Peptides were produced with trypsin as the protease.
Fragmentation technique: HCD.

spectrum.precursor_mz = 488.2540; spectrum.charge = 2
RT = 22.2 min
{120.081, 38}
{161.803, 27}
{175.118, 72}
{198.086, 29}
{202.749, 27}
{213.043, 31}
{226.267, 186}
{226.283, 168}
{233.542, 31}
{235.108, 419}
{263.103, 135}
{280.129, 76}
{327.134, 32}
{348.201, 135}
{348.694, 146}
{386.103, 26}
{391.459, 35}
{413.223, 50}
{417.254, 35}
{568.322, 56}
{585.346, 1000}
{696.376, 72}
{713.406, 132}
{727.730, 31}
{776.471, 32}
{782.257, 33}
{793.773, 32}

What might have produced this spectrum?
DFQPANKR, 98%

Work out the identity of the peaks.
imm. F 120.081, y1 175.118, a2 235.108, b2 263.103, y6-NH3^2+ 348.694, y3 417.254, y5-NH3 568.322, y5 585.346, y6-NH3 696.376, y6 713.406

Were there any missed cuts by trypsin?
Missed after K7; count 1.

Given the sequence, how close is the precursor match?
Calculated m/z 488.2540 implies an error of +0.1 ppm.